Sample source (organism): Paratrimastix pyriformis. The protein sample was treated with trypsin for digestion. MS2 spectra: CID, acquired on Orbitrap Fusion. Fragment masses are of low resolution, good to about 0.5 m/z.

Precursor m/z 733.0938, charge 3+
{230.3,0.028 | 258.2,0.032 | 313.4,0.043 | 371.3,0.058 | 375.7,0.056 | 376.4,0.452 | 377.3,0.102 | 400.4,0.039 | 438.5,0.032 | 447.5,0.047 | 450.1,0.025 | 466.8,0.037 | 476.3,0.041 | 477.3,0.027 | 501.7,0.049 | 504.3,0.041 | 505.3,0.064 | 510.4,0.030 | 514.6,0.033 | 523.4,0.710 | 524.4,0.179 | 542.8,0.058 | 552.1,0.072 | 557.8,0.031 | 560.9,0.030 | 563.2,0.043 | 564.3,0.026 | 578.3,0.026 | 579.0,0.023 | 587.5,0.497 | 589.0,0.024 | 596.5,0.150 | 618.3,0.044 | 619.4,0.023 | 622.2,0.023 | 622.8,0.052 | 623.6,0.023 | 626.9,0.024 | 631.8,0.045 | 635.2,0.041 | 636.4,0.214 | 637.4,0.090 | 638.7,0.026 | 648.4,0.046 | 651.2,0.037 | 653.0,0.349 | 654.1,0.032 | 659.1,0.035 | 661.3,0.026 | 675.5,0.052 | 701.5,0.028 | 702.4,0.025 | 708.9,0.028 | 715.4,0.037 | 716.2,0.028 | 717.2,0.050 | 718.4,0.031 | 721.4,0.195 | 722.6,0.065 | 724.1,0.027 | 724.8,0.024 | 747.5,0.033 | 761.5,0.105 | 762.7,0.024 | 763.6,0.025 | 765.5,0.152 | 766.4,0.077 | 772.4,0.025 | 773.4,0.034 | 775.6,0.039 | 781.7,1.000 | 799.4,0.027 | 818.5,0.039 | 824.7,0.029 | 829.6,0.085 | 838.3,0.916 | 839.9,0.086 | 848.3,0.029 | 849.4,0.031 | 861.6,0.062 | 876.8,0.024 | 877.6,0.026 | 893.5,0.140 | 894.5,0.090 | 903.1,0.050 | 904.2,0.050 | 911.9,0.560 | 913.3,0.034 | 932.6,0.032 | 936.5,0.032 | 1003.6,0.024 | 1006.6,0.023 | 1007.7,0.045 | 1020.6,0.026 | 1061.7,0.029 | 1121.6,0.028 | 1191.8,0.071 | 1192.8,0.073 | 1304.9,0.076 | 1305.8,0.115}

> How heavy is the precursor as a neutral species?
In daltons, 2196.260, from (m/z − 1.00728) × 3.

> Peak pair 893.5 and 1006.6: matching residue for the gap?
With a residue mass of 113.1, leucine or isoleucine (L/I) matches the gap of 113.1.

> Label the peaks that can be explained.
y1: 376.4
y2: 523.4
y3: 636.4
y4: 765.5
y5: 893.5
y6: 1006.6
b2: 400.4
b4: 648.4
b5: 761.5
b6: 818.5
b7: 932.6
b10: 1191.8
b10^2+: 596.5
b11: 1304.9
b11^2+: 653.0
b13^2+: 781.7
b14^2+: 838.3
b15^2+: 911.9
y13-H2O^2+: 839.9
b10-H2O^2+: 587.5
y1 isotope: 377.3
y2 isotope: 524.4
y3 isotope: 637.4
b5 isotope: 762.7
y4 isotope: 766.4
y5 isotope: 894.5

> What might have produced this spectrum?
(tmt)-AVTFIGNSTAIQELFK(tmt) (confidence 0.99)

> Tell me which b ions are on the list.
b2, b4, b5, b6, b7, b10, b11, b13, b14 and b15.

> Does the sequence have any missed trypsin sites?
No.